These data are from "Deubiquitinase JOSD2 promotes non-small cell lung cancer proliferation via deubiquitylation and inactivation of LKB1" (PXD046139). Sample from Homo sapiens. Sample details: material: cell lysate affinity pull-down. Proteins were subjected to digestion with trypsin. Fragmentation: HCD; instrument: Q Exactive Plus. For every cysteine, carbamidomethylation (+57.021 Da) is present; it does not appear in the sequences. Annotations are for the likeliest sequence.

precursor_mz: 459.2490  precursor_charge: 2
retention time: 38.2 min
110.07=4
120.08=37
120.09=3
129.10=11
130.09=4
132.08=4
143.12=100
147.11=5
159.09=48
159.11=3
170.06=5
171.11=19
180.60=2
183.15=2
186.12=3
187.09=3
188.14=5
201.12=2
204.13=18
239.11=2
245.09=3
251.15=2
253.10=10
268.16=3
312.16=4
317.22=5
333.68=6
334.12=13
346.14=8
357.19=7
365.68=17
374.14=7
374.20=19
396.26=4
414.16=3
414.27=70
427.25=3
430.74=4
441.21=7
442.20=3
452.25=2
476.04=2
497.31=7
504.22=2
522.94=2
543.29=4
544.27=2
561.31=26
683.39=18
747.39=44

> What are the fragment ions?
147.11	y1 +K
204.13	y2 +G
317.22	y3 +L
414.27	y4 +P
561.31	y5 +M[+15.9949]
747.39	y6 +W
374.20	y6^2+
430.74	y7^2+ +L
171.11	b2 +GL
357.19	b3 +W
504.22	b4 +M[+15.9949]
129.10	y1-H2O
130.09	y1-NH3
186.12	y2-H2O
396.26	y4-H2O
497.31	y5-CH4SO
683.39	y6-CH4SO
365.68	y6-NH3^2+
143.12	a2
427.25	p-CH4SO^2+
268.16	int PLG
334.12	int WM[+15.9949]
159.09	imm(W)

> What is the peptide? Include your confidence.
GLWM[+15.9949]PLGK
P(correct): 99%

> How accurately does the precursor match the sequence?
Referenced to the computed m/z of 459.2493, the error is -0.7 ppm.

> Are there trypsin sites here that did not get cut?
No site was missed.

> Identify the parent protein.
Retinitis pigmentosa 9 protein (RP9, Q8TA86), residues 91 to 98.